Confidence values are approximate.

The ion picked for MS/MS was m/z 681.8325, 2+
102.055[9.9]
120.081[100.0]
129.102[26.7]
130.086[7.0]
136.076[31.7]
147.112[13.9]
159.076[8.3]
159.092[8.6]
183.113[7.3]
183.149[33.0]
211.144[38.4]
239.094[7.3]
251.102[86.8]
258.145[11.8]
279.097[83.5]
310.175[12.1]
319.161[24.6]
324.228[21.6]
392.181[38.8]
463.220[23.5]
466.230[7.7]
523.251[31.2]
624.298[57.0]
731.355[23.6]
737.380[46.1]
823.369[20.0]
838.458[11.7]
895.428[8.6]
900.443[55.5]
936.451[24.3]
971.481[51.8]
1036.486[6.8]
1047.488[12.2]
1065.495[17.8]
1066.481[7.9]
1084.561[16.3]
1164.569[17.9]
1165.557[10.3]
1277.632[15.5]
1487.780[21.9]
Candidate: DYLAYITGFD(cam)K (fairly high, 90%)
Monoisotopic mass: 1361.6503 Da | Precursor mass error: +0.1 ppm | Intensity explained: 67% | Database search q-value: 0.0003 | Measured neutral mass: 1361.650 Da | Order taken from the database: D1-Y2
Ions assigned: 147.11 -> y1, 319.16 -> y2, 466.23 -> y3, 523.25 -> y4, 624.30 -> y5, 737.38 -> y6, 900.44 -> y7, 971.48 -> y8, 1084.56 -> y9, 279.10 -> b2, 392.18 -> b3, 463.22 -> b4, 129.10 -> y1-H2O, 130.09 -> y1-NH3, 251.10 -> a2, 159.08 -> int. TG, 120.08 -> imm(F), 136.08 -> imm(Y)

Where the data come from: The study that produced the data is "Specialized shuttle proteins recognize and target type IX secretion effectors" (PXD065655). Biological source: Flavobacterium johnsoniae. Proteins were subjected to digestion with trypsin. Source instrument: Q Exactive Plus. Peaks come from MaxQuant's processed lists, in which most multiply charged fragments are given as 1+.